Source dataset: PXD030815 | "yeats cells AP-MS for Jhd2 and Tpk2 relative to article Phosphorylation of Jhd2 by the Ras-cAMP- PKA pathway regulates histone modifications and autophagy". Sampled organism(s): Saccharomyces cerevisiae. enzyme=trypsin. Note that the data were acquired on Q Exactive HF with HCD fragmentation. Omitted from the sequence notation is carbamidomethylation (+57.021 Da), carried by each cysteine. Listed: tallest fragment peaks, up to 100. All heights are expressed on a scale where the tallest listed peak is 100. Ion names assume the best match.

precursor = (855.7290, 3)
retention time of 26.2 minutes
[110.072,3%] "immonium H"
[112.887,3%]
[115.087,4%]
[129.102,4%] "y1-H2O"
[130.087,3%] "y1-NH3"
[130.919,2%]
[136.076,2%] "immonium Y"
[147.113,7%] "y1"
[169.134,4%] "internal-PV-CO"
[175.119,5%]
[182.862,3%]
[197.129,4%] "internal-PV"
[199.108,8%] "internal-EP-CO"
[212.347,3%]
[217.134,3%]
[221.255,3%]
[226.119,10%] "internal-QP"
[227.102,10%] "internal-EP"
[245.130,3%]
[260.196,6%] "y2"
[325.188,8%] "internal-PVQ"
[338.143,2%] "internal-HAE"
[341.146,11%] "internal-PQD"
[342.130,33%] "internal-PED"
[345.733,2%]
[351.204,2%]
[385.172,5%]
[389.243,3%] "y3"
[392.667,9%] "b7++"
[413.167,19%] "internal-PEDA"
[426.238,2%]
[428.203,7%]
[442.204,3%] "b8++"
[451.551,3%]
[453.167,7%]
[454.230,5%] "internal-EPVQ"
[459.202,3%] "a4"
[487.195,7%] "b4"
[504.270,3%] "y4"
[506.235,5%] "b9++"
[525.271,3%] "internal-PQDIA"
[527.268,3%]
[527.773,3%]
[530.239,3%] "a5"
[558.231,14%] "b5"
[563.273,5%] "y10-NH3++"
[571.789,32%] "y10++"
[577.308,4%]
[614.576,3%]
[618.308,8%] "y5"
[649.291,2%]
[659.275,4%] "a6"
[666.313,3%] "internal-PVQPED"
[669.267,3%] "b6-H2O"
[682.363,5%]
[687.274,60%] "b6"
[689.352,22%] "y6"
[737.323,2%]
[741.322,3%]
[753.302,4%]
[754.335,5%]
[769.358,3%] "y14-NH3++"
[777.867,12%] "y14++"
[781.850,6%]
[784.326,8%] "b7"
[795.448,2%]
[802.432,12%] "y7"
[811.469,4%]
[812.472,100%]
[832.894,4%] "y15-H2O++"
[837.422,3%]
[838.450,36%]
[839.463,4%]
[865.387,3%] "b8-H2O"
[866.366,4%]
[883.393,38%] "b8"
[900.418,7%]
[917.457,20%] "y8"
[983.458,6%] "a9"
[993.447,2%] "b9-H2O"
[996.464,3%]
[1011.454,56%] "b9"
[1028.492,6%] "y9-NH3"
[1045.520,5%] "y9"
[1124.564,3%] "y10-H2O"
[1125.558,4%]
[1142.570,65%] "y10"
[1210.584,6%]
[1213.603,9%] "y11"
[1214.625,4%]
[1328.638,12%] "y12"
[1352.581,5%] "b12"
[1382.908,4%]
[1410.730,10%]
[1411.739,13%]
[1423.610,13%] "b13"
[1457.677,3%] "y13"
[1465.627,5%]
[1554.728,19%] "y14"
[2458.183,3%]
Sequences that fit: {"AYDHAEPVQPEDAPQDIANDELK": "high, 99%"}
Mods: none | Elemental formula: C110H165N29O42 | Calculated monoisotopic mass: 2564.1667 Da | Cleavages seen: 19 of 22 | Protein: 3-isopropylmalate dehydratase (LEU1, P07264) | Species: Saccharomyces cerevisiae | Measured neutral mass: 2564.165 Da | Specificity: one end was not made by the enzyme | Order not fixed by the main ion series: A1-H4